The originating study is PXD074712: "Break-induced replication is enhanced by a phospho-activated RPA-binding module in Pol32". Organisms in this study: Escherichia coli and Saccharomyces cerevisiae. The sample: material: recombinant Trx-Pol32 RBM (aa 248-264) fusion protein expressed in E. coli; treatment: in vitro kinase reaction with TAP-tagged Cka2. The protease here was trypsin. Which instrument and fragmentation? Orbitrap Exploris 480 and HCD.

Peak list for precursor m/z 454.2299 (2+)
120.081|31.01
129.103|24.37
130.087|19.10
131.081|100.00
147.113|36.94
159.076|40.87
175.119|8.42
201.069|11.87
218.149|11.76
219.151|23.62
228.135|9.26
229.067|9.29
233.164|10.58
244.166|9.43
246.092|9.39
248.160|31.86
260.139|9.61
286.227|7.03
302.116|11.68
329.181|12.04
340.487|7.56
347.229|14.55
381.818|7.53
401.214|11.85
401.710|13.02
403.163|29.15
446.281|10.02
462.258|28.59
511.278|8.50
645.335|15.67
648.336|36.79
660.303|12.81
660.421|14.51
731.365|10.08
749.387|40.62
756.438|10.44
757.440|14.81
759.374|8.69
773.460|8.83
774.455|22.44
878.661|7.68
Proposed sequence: SATWDVTK (almost certain)
Modifications: none; Monoisotopic mass: 906.4447 Da; Mass error: +0.6 ppm; Explained intensity: 59%; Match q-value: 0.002; From protein: Ferrienterobactin receptor (fepA, P05825); Organism: Escherichia coli; Neutral mass: 906.445 Da
Peak identities: 129.103 = y1-H2O+ | 130.087 = y1-NH3+ | 131.081 = a2+ | 147.113 = y1+ | 159.076 = b2+ | 248.160 = y2+ | 302.116 = int. WD | 347.229 = y3+ | 401.710 = y7-H2O++ | 403.163 = int. TWD | 462.258 = y4+ | 648.336 = y5+ | 660.303 = b6+ | 731.365 = y6-H2O+ | 749.387 = y6+